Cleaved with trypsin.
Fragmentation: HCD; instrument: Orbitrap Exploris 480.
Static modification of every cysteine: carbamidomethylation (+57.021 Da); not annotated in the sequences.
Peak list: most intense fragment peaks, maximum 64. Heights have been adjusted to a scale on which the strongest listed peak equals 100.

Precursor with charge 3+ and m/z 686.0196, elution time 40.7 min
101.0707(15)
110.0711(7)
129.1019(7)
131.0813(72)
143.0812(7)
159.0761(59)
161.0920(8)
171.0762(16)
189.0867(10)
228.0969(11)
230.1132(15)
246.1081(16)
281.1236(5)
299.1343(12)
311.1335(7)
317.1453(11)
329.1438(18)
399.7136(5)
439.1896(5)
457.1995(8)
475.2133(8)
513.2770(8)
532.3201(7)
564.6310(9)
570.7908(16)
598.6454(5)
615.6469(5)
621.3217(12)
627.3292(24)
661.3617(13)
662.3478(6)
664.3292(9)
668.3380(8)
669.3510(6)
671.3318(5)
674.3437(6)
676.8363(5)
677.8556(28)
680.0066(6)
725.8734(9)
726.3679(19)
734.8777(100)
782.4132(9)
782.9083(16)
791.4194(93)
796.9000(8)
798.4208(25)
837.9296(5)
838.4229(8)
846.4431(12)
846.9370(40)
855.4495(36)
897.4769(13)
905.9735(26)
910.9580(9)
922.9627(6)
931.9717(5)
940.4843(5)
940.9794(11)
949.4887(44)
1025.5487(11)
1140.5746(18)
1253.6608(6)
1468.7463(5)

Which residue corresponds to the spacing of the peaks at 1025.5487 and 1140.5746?
The separation is 115.0259, consistent with aspartate (D) at residue mass 115.0269.

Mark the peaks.
101.07: imm Q
110.07: imm H
129.10: y1-H2O
131.08: a2
159.08: b2
161.09: internal-ST-CO
171.08: internal-ST-H2O
189.09: internal-ST
228.10: b3-H2O
230.11: internal-TQ
246.11: b3
299.13: internal-STQ-H2O
317.15: internal-STQ
329.14: b4-H2O
399.71: y6++
457.20: b5-H2O
475.21: b5
513.28: y8++
532.32: y4
570.79: y9++
627.33: y10++
661.36: y5
677.86: y11++
725.87: y12-H2O++
726.37: y12-NH3++
734.88: y12++
782.41: y13-H2O++
782.91: y13-NH3++
791.42: y13++
798.42: y6
846.44: y14-H2O++
846.94: y14-NH3++
855.45: y14++
905.97: y15++
940.48: y16-H2O++
940.98: y16-NH3++
949.49: y16++
1025.55: y8
1140.57: y9
1253.66: y10
1468.75: y12

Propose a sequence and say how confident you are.
SASTQINTIDQVHEQTRK
Conf.: 99%